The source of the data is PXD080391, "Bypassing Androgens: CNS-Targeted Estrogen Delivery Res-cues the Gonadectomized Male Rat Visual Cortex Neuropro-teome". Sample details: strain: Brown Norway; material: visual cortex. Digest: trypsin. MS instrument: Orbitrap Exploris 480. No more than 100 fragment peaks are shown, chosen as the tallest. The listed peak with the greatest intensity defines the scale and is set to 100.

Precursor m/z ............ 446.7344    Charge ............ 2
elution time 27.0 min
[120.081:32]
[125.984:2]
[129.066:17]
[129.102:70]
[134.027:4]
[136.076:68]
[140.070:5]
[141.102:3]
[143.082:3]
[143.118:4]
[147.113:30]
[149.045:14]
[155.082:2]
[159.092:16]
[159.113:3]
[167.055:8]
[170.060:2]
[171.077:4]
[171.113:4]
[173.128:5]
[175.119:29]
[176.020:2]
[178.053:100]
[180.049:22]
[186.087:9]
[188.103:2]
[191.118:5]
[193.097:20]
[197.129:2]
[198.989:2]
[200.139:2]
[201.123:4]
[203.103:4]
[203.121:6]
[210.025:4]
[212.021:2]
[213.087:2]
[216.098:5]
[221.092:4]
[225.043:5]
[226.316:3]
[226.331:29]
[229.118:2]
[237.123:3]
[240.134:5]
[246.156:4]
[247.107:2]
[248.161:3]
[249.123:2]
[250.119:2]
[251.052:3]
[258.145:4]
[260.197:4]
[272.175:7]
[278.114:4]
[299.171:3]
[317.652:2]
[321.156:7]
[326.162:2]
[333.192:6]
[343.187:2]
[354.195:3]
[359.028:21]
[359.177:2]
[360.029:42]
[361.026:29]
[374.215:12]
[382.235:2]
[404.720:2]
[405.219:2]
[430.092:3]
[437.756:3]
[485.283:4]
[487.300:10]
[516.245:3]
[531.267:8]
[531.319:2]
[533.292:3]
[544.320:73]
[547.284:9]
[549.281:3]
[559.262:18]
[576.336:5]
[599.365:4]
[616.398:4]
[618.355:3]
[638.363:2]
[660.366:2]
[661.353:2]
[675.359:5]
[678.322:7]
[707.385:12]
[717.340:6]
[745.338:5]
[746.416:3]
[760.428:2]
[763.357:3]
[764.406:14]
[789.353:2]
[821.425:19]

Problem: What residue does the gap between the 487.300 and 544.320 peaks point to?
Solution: The gap equals 57.020 and corresponds to glycine (G), which has a residue mass of 57.021.

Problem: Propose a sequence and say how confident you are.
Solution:
#1 AGGYGLQAR | 0.99

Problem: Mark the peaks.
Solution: 129.066 (b2), 136.076 (imm Y), 175.119 (y1), 186.087 (b3), 246.156 (y2), 278.114 (int(GGY)), 299.171 (int(GLQ)), 354.195 (y6^2), 374.215 (y3), 487.300 (y4), 544.320 (y5), 707.385 (y6), 764.406 (y7), 821.425 (y8)

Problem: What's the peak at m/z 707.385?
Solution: Peak at m/z 707.385, assigned y6: the last 6 residues (YGLQAR), charge 1+.

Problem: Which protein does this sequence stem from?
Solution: Acetylserotonin O-methyltransferase-like (Asmtl, A0A8I6AKB0), residues 210 to 218.

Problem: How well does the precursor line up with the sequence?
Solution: From the calculated m/z, 446.7354, an error of -2.3 ppm follows.

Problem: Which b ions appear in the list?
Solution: b2 and b3.